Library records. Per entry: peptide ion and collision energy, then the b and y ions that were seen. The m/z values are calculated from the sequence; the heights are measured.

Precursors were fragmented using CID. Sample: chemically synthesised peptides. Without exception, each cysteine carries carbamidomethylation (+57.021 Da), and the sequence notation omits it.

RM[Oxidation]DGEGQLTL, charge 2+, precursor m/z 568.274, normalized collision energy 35
233.15 17 y2
303.12 1 b5++
304.14 1 b2
331.63 1 b6++
346.23 5 y3
395.66 1 b7++
419.17 1 b3
452.20 10 b8++
474.29 2 y4
476.19 1 b4
502.73 100 b9++
531.31 3 y5
605.23 5 b5
660.36 1 y6
662.26 1 b6
717.38 1 y7
790.31 13 b7
832.40 1 y8
903.40 35 b8
979.44 1 y9
1004.45 3 b9

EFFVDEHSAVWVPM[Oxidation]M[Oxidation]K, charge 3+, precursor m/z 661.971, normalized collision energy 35
221.10 1 y3++
269.62 3 y4++
277.12 2 b2
294.15 1 y2
319.16 6 y5++
412.20 14 y6++
424.19 1 b3
441.18 1 y3
461.73 6 y7++
496.21 1 b8++
497.25 1 y8++
523.26 5 b4
531.73 3 b9++
538.24 100 y4
581.26 7 b10++
637.30 22 y5
638.28 8 b5
673.82 1 y11++
674.30 20 b11++
723.84 39 b12++
731.33 9 y12++
767.32 1 b6
772.36 1 b13++
780.86 4 y13++
823.38 27 y6
845.88 1 b14++
854.40 18 y14++
904.38 1 b7
919.40 1 b15++
922.45 2 y7
927.93 1 y15++
991.42 1 b8
993.49 1 y8
1062.45 4 b9
1080.52 1 y9
1161.52 8 b10
1347.60 2 b11
1446.67 1 b12

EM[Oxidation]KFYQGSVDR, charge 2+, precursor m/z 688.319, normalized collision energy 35
267.14 1 y5++
277.09 6 b2
290.15 6 y2
331.17 1 y6++
358.16 1 b5++
389.21 8 y3
405.18 4 b3
422.19 2 b6++
450.70 1 b7++
476.25 8 y4
486.23 1 y8++
494.22 1 b8++
533.27 60 y5
543.75 5 b9++
550.28 66 y9++
552.25 13 b4
601.26 4 b10++
623.80 100 y10++
661.33 63 y6
715.31 6 b5
824.39 95 y7
843.37 5 b6
900.39 1 b7
971.46 77 y8
987.42 3 b8
1086.49 2 b9
1099.55 23 y9
1201.52 20 b10
1246.59 1 y10

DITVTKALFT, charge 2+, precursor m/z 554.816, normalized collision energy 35
229.12 27 b2
267.13 53 y2
330.17 22 b3
380.22 4 y3
421.75 3 b8++
429.23 23 b4
440.76 24 y8++
451.26 6 y4
495.29 61 b9++
497.30 1 y9++
530.28 19 b5
579.35 24 y5
658.38 6 b6
680.40 97 y6
729.41 12 b7
779.47 33 y7
842.50 100 b8
880.51 98 y8
989.57 63 b9

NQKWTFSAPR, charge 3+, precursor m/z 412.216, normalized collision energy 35
136.59 1 y2++
172.11 1 y3++
175.12 2 y1
186.11 1 b3++
215.62 10 y4++
243.11 14 b2
272.17 16 y2
279.15 2 b4++
289.16 24 y5++
329.67 12 b5++
339.68 4 y6++
343.21 22 y3
371.20 2 b3
403.20 29 b6++
430.24 100 y4
432.72 5 y7++
446.72 9 b7++
482.24 4 b8++
496.77 66 y8++
557.28 4 b4
560.80 8 y9++
577.31 21 y5
658.33 15 b5
678.36 1 y6
805.40 4 b6
864.44 1 y7
892.43 1 b7
963.47 1 b8